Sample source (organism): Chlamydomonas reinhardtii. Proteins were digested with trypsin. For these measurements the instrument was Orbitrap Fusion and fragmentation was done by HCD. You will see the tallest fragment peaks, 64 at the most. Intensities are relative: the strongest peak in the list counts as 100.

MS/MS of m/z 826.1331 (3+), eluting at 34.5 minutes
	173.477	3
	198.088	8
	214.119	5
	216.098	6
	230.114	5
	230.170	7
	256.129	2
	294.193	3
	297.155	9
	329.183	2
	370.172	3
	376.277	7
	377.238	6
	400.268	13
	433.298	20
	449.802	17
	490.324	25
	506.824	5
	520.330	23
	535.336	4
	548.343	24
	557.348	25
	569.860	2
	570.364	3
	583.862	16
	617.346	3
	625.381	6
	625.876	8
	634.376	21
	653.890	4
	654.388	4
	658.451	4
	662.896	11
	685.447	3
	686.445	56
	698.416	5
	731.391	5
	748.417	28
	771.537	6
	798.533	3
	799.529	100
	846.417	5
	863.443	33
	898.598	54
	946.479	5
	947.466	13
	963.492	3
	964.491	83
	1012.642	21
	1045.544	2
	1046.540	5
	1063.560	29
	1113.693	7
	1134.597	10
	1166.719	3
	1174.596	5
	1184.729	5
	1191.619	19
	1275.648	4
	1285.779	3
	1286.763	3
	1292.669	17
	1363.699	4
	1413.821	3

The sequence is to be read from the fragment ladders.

In neutral form, the 3+ precursor at m/z 826.1331 has a mass of 2475.377 Da.

The y series goes from the C-terminus, and its starting value is water plus a proton (19.018):
y1 376.277: +357.259 = K(+229.16)
y2 433.298: +57.021 = G
y3 520.330: +87.032 = S
y4 634.376: +114.046 = N
y5 748.417: +114.041 = N
y6 863.443: +115.026 = D
y7 964.491: +101.048 = T
y8 1063.560: +99.069 = V
y9 1134.597: +71.037 = A
y10 1191.619: +57.022 = G
y11 1292.669: +101.050 = T
y12 1363.699: +71.030 = A
What is left from the last y ion to MH+: 1112.69 = a gap that this step does not resolve

b fragments, read from the N-terminus, starting with one proton (1.007):
b1 377.238: +376.231 = F with the terminal +229.16
b2 490.324: +113.086 = L/I
b4 686.445: +196.121 = a gap (could be P + V, in either order)
b5 799.529: +113.084 = L/I
b6 898.598: +99.069 = V
b7 1012.642: +114.044 = N
b8 1113.693: +101.051 = T
b9 1184.729: +71.036 = A
b10 1285.779: +101.050 = T
b? 1413.821: +128.042 = a gap (could be Q, or A + G, in either order)

Result: [TMT6plex]-FL[196.121]LVNTATGAVTDNNSGK[TMT6plex], incomplete where a mass is shown. L is written for L/I.

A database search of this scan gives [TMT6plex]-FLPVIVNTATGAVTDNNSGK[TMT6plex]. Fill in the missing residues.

- PV: calculated 196.121, observed 196.121
Peptide mass: 2475.374 Da (calculated).

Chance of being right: 99%
Explained peaks:
799.529 → b5
964.491 → y7
686.445 → b4
898.598 → b6
863.443 → y6
1063.560 → y8
748.417 → y5
490.324 → b2
520.330 → y3
634.376 → y4
1012.642 → b7
433.298 → y2
1191.619 → y10
1292.669 → y11
947.466 → y7-NH3
1134.597 → y9
198.088 → internal NT-H2O
230.170 → tag ion
1113.693 → b8
376.277 → y1
377.238 → b1
216.098 → internal NT
771.537 → a5
946.479 → y7-H2O
1046.540 → y8-NH3
1174.596 → y10-NH3
846.417 → y6-NH3
1184.729 → b9
731.391 → y5-NH3
214.119 → internal VN
230.114 → internal ATG
658.451 → a4
1275.648 → y11-NH3
1363.699 → y12
1285.779 → b10
1413.821 → b12
617.346 → y4-NH3
1166.719 → b9-H2O
1045.544 → y8-H2O
329.183 → internal TGAV